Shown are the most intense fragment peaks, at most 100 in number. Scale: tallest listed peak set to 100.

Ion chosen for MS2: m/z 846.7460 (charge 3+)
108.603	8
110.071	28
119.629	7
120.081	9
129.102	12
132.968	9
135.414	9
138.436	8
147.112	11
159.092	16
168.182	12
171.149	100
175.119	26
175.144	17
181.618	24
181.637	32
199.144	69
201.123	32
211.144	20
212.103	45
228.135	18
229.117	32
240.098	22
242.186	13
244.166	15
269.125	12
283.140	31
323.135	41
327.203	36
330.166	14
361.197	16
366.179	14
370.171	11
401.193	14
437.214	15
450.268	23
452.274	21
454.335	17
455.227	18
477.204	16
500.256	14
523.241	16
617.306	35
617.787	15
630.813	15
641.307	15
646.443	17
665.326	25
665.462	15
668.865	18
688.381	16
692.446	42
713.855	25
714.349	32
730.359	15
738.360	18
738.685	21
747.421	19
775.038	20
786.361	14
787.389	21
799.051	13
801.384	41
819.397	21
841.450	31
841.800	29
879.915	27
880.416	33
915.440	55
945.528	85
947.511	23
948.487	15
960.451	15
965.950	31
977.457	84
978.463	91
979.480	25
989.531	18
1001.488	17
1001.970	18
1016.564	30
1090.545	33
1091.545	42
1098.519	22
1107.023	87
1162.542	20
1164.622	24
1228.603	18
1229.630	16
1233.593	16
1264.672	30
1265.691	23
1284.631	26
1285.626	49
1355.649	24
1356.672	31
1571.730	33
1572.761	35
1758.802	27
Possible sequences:
- VVQPNATAWSEAGHISAW[+15.9949]QQWR | 90%
Formula: C114H164N34O33
Precursor error: -1.5 ppm
Share of listed intensity explained: 30%
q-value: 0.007
Organism: Escherichia coli
Neutral mass: 2537.216 Da
Stretches of unproven order: P4-W9, S10-E11, G13-H14, S16-A17
Peak annotations: imm(H) at 110.07 | imm(W) at 159.09 | a2 at 171.15 | y1 at 175.12 | b2 at 199.14 | int(PNA) at 283.14 | b3 at 327.20 | y2 at 361.20 | int(PNATA) at 455.23 | y4 at 617.31 | int(PNATAW) at 641.31 | y13^2 at 786.36 | y5 at 819.40 | y7-17 at 960.45 | y7 at 977.46 | y7 isotope at 978.46 | y8 at 1090.55 | y8 isotope at 1091.55 | y10 at 1284.63 | y11 at 1355.65 | y13 at 1571.73

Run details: The sample derives from Arabidopsis thaliana. Conditions of this sample: genotype: DCS3 overexpression (HA tag); treatment: immunoprecipitation bait DCS3 (HA tag). The digesting enzyme was trypsin. The instrument was Orbitrap Fusion, and the fragmentation method was HCD.